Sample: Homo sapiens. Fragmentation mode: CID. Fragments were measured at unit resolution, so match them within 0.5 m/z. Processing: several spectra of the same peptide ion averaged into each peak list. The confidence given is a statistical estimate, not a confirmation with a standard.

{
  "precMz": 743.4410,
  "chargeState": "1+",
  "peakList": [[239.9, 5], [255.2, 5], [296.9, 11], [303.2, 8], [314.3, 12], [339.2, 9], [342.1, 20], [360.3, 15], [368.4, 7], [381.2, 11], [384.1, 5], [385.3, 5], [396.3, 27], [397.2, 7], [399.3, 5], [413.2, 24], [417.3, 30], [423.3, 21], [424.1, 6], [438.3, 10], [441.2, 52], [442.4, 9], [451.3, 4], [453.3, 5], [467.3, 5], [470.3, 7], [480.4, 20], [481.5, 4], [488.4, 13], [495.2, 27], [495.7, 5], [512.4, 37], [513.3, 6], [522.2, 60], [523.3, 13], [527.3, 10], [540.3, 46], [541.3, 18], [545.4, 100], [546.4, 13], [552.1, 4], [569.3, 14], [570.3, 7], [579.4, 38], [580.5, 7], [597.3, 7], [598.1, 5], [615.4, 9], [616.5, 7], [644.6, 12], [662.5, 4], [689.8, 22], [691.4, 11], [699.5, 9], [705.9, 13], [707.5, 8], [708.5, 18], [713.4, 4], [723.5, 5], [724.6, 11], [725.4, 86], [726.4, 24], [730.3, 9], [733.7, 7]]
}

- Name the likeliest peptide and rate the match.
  {"VVGAGGVGK": 0.99}

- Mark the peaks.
  303.2 y3; 360.3 y4; 417.3 y5; 488.4 y6; 545.4 y7; 441.2 b6; 540.3 b7; 423.3 b6-H2O; 522.2 b7-H2O; 579.4 b8-H2O; 512.4 a7; 725.4 prec-H2O; 424.1 b6-H2O+i; 442.4 b6+i; 523.3 b7-H2O+i; 541.3 b7+i; 546.4 y7+i; 580.5 b8-H2O+i